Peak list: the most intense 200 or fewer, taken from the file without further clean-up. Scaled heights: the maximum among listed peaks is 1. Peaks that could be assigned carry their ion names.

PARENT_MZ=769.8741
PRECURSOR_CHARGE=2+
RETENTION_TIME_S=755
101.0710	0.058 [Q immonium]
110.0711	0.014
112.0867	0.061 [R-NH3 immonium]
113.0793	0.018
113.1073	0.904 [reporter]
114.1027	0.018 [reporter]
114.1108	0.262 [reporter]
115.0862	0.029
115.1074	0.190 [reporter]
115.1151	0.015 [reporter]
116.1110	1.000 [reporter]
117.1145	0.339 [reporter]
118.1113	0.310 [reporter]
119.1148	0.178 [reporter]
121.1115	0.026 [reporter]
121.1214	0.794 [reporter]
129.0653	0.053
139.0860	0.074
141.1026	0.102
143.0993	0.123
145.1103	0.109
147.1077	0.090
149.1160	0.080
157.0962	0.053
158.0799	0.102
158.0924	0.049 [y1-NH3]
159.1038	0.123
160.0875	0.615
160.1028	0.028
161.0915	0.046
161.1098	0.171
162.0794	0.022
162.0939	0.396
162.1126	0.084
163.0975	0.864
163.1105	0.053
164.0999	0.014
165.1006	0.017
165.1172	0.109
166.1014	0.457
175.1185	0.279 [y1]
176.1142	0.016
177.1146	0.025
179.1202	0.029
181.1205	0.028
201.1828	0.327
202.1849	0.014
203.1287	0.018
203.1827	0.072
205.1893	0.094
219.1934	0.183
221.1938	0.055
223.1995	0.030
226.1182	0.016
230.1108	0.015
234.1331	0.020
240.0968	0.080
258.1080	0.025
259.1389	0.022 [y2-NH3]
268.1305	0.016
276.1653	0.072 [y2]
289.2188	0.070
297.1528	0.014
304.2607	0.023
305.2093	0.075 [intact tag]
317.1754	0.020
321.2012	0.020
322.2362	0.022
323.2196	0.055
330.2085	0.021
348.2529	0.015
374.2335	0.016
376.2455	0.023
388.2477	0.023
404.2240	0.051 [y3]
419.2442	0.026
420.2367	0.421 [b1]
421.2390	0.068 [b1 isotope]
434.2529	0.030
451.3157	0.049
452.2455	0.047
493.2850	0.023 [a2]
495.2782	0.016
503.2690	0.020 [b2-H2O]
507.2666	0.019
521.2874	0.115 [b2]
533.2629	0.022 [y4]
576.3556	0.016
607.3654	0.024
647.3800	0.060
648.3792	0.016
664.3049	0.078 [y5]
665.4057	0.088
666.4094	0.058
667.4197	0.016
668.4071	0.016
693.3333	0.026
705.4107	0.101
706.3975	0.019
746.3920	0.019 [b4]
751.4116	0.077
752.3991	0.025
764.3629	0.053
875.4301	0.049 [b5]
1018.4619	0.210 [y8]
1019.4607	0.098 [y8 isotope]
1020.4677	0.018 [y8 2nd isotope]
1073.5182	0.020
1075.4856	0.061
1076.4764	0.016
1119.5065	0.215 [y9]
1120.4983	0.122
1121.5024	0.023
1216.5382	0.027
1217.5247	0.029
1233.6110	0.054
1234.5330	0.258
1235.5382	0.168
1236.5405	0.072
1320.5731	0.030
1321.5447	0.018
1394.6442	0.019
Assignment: (itraq8)-DTPQEMEQTR [near certain]
Chemical formula: C55[13C]7H103N18[15N]O24S | Mass error: -0.8 ppm | Bonds covered: 8 of 9 | Observed mass: 1537.734 Da | Residues the ladder does not order: P3-Q4

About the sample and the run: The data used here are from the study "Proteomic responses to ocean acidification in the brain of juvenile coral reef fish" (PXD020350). Source species: Acanthochromis polyacanthus. Digested with trypsin. The instrument in this experiment was Q Exactive HF.